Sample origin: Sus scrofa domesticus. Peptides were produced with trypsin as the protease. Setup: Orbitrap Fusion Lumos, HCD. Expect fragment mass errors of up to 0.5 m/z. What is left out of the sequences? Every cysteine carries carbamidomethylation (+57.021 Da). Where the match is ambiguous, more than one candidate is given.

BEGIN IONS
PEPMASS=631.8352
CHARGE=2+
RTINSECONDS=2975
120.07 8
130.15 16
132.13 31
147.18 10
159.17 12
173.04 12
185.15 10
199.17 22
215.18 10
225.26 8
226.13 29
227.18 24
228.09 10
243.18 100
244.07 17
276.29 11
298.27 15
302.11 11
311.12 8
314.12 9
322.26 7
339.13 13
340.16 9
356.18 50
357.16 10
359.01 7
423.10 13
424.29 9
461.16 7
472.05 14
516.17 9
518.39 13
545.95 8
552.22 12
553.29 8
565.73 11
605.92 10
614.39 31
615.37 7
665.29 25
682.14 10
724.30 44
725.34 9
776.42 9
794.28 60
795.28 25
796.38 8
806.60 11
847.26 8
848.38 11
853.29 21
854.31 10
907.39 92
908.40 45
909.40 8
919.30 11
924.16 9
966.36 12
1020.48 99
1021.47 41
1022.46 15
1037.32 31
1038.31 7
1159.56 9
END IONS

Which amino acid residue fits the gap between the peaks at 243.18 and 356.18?
For a gap of 113.00, the match is leucine or isoleucine (L/I), with residue mass 113.08.

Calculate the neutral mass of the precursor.
Using (m/z − 1.00728) × 2, the mass is 1261.656 Da.

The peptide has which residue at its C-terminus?
Lysine (K).

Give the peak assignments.
120.07 (immonium F) | 147.18 (y1) | 215.18 (a2) | 243.18 (b2) | 339.13 (b3-NH3) | 356.18 (b3) | 357.16 (b3 isotope) | 423.10 (y3) | 552.22 (y4) | 665.29 (y5) | 794.28 (y6) | 795.28 (y6 isotope) | 907.39 (y7) | 908.40 (y7 isotope) | 1020.48 (y8) | 1021.47 (y8 isotope)

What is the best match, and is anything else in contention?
{"NQLIELEFEK": 0.99}

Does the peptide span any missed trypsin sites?
No missed sites.